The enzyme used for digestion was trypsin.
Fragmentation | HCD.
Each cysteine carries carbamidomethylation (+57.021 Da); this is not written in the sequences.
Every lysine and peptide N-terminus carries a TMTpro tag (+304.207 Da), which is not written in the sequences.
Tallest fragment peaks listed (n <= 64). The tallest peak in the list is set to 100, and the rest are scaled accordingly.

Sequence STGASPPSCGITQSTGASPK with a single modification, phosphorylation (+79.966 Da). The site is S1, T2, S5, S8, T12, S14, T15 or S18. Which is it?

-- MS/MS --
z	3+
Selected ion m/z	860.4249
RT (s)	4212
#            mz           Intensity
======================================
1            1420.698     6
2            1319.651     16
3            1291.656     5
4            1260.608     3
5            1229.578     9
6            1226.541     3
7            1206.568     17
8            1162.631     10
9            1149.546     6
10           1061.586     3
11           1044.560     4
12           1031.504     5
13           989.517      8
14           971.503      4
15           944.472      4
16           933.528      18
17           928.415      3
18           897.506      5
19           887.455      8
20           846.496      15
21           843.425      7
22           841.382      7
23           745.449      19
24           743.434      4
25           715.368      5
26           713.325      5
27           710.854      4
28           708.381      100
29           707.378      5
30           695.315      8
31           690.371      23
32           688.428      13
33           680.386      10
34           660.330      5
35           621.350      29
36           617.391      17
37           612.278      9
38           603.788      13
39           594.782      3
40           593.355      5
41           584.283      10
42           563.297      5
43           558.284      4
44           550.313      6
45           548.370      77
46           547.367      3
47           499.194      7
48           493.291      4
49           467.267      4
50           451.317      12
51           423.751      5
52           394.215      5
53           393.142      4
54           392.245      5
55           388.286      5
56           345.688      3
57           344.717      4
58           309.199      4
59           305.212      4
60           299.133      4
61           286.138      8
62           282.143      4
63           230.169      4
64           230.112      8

Site = S18; peptide = STGASPPSCGITQSTGAS(ph)PK. Agreement with y3+ at 715.368 and y5+ at 843.425 is found for S18 but not for T15. y3+ at 715.368, y5+ at 843.425 and y6+ at 944.472 can be matched with the modification on S18, but not with it on S14. y5+ at 843.425, y7+ at 1031.504 and b12+ at 1420.698 will fit S18 but will not fit T12.

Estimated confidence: 99%
Identified fragments: 230.112 internal TQ, 282.143 internal SPP, 305.212 cleaved tag, 309.199 y3-H3PO4++, 344.717 y4-H3PO4++, 392.245 b1+, 423.751 y6-H3PO4++, 451.317 y1+, 467.267 y7-H3PO4++, 493.291 b2+, 499.194 internal PPSCG, 548.370 y2+, 550.313 b3+, 593.355 a4+, 612.278 internal PPSCGI, 617.391 y3-H3PO4+, 621.350 b4+, 680.386 a5+, 688.428 y4-H3PO4+, 690.371 b5-H2O+, 708.381 b5+, 715.368 y3+, 745.449 y5-H3PO4+, 843.425 y5+, 846.496 y6-H3PO4+, 887.455 y15-H3PO4++, 933.528 y7-H3PO4+, 944.472 y6+, 971.503 b8-H2O+, 989.517 b8+, 1031.504 y7+, 1061.586 y8-H3PO4+, 1149.546 b9+, 1162.631 y9-H3PO4+, 1206.568 b10+, 1260.608 y9+, 1291.656 a11+, 1319.651 b11+, 1420.698 b12+